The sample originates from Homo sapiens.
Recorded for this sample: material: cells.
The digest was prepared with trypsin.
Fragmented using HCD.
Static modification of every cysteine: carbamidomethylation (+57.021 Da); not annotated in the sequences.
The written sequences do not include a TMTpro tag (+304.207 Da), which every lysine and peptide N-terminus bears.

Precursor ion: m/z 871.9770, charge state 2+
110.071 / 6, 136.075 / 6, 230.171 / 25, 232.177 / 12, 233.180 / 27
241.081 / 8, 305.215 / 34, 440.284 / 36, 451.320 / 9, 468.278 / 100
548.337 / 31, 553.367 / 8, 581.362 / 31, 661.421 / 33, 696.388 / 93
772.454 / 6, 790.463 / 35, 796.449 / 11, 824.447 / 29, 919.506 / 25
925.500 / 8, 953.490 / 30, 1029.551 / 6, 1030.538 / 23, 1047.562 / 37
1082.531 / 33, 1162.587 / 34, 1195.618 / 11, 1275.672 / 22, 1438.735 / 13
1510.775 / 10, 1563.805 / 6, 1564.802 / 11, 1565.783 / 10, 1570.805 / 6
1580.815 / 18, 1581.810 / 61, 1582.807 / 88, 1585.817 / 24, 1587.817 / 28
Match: YIDQEELN[-17.0265]K 0.90
Calculated monoisotopic mass: 1741.9384 Da | Error: +0.6 ppm | Explained intensity: 66% | Backbone bonds with an ion: 8 of 8 | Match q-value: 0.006 | Precursor neutral mass: 1741.939 Da
Labelled peaks:
136.075,immonium Y
305.215,intact tag
440.284,a1
451.320,y1
468.278,b1
548.337,y2
553.367,a2
581.362,b2
661.421,y3
696.388,b3
772.454,y4-H2O
790.463,y4
796.449,a4
824.447,b4
919.506,y5
925.500,a5
953.490,b5
1029.551,y6-H2O
1030.538,y6-NH3
1047.562,y6
1082.531,b6
1162.587,y7
1195.618,b7
1275.672,y8